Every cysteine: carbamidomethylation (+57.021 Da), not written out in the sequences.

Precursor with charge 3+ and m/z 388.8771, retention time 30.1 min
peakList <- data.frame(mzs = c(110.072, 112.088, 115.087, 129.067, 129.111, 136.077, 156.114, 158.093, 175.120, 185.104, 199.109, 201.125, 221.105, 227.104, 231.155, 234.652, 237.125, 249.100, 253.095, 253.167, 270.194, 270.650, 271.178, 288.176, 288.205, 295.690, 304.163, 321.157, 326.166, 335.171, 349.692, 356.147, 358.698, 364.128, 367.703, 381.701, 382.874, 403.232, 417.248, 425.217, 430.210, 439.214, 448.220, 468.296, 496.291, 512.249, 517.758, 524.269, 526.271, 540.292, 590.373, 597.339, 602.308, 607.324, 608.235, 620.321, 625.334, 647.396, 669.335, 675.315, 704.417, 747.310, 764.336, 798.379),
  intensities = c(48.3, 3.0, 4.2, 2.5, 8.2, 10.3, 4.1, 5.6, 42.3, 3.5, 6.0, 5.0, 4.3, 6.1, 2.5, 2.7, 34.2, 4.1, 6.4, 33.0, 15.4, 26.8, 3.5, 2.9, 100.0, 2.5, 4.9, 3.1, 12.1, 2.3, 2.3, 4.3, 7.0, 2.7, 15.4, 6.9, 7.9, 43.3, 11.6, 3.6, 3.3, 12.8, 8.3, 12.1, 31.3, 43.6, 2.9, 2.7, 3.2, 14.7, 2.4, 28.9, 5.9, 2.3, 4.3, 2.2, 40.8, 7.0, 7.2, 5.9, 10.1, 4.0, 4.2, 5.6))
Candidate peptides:
  IRPEEHDIR (0.99)
Modified residues: none; Molecular formula: C49H81N17O16; Precursor error: +4.1 ppm; Bonds covered: 8 of 8; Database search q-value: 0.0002; Protein match: DNA ligase (ligA, Q2K6D3); Location: 386-394; Organism: Rhizobium etli; Observed mass: 1163.609 Da; Order taken from the database: none
Identified fragments:
110.072  imm. H
112.088  imm. R-NH3
158.093  y1-NH3+
175.120  y1+
199.109  int(PE-CO)
227.104  int(PE)
253.095  int(HD)
253.167  b2-NH3+
270.194  b2+
270.650  y4++
271.178  y2-NH3+
288.205  y2+
304.163  b5-H2O++
326.166  y5-H2O++
335.171  y5++
356.147  int(PEE)
381.701  b6++
382.874  precursor-H2O+++
403.232  y3+
430.210  b7-H2O++
439.214  b7++
448.220  y7++
468.296  a4+
496.291  b4+
512.249  int(RPEE)
517.758  y8-NH3++
526.271  y8++
540.292  y4+
597.339  a5+
607.324  b5-H2O+
608.235  int(PEEHD)
625.334  b5+
669.335  y5+
798.379  y6+

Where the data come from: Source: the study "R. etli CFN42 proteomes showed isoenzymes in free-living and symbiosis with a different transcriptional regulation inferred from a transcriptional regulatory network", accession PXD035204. The origin of the sample is Rhizobium etli CFN 42. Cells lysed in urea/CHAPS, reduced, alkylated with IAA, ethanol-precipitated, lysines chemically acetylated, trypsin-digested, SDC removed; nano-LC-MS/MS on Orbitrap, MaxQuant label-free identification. Protein cleavage by trypsin. Acquisition details: instrument LTQ, fragmentation HCD.